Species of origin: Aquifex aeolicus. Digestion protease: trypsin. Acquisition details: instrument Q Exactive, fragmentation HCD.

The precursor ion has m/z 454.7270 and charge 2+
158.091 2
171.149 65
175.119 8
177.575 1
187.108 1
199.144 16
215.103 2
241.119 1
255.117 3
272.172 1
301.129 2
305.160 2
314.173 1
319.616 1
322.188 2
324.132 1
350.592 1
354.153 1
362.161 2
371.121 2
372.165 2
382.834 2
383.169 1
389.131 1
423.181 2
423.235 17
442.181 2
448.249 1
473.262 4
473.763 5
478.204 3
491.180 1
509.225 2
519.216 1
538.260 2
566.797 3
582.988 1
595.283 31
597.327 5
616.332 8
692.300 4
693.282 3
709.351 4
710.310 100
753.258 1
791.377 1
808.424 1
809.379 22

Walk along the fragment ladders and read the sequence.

For the precursor at m/z 454.7270 in charge state 2+, the neutral mass is 907.439 Da.

y ladder from the C-terminus, baseline water + proton = 19.018:
y1 175.119: +156.101 = R
y2 322.188: +147.069 = F
y3 423.235: +101.047 = T
y4 538.260: +115.025 = D
y5 595.283: +57.023 = G
y6 710.310: +115.027 = D
y7 809.379: +99.069 = V
What is left from the last y ion to MH+: 99.07 = V

Stepping through the b ions from the N-terminus, beginning from a proton (1.007):
b2 199.144: +198.137 = possibly V + V
b3 314.173: +115.029 = D

The matched peptide reads VVDGDTFR and has a calculated mass of 907.440 Da.

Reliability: firm, 99%
Interpreted peaks: 158.091: y1-NH3, 171.149: a2, 175.119: y1, 187.108: internal-VD-CO, 199.144: b2, 215.103: internal-VD, 305.160: y2-NH3, 314.173: b3, 322.188: y2, 389.131: internal-DGDT, 423.235: y3, 538.260: y4, 595.283: y5, 692.300: y6-H2O, 693.282: y6-NH3, 710.310: y6, 809.379: y7